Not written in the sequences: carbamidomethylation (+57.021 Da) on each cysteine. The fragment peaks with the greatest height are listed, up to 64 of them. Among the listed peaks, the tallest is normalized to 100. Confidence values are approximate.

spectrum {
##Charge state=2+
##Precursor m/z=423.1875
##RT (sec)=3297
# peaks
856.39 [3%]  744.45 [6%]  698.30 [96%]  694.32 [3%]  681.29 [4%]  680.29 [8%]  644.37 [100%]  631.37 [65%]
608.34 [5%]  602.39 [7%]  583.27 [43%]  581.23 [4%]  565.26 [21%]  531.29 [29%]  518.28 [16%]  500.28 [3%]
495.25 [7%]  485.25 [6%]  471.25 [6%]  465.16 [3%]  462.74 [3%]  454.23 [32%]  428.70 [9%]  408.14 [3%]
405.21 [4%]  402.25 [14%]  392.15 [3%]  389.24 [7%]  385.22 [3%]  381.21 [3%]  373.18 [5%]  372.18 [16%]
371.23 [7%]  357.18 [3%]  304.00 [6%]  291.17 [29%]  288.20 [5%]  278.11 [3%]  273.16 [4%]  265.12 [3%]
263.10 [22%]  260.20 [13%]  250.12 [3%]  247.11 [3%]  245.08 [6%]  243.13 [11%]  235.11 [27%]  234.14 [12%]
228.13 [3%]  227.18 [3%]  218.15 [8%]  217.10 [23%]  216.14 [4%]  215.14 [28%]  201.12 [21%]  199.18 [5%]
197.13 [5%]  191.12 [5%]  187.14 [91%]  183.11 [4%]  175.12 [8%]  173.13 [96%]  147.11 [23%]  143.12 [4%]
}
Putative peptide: FDEYGSK
Certainty: 0.99
PTMs: none | Calculated monoisotopic mass: 844.3603 Da | Precursor mass error: +0.2 ppm | Intensity explained: 32% | Backbone bonds with an ion: 6 of 6 | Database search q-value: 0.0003 | Species: Bos taurus | Measured neutral mass: 844.360 Da | Cleavage: one end was not made by the enzyme | Stretches of unproven order: none
Peak identities: {"y1": 147.11, "y2-H2O": 216.14, "y2": 234.14, "a2": 235.11, "b2": 263.10, "y3-H2O": 273.16, "y3": 291.17, "b3": 392.15, "internal DEY": 408.14, "y4": 454.23, "internal DEYG": 465.16, "y5-H2O": 565.26, "y5": 583.27, "y6-H2O": 680.29, "y6": 698.30}

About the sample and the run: This one is from Bos taurus. Sample conditions: material: testes parenchyma. The peptides result from digestion with trypsin. The peptide ions were fragmented by HCD; the mass spectrometer was Q Exactive.